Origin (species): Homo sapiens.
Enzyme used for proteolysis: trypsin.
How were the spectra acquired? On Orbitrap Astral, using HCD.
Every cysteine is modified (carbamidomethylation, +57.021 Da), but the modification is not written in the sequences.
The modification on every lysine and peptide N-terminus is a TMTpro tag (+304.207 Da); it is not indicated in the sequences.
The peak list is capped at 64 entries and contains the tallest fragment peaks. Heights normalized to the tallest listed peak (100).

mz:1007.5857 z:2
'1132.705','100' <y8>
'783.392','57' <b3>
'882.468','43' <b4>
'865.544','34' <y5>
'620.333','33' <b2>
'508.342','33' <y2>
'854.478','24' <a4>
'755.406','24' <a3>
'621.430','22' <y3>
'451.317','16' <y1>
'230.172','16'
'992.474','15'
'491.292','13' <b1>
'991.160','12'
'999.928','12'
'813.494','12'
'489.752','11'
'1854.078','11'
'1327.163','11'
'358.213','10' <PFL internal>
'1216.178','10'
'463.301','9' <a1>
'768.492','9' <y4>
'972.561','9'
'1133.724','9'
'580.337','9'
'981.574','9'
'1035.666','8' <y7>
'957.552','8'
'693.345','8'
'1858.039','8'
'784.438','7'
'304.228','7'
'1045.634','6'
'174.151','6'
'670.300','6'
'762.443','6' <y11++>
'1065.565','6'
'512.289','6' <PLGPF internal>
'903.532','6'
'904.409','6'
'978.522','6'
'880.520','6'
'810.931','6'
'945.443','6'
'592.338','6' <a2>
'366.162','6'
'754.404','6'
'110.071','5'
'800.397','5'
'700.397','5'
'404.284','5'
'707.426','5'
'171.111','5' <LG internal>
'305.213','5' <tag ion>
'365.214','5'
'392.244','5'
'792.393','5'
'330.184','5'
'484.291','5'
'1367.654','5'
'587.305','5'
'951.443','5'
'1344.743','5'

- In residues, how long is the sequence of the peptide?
  12 amino acid residues.

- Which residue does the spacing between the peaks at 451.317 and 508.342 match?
  It works out to 57.025, which fits glycine (G) (residue mass 57.021).

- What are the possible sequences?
  WEYVPLGPFLGK
Estimated confidence: high, 99%

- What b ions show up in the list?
  b1, b2, b3 and b4.

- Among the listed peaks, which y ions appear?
  y1, y2, y3, y4, y5, y7, y8 and y11.

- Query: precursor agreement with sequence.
  From the calculated m/z, 1007.5865, an error of -0.8 ppm follows.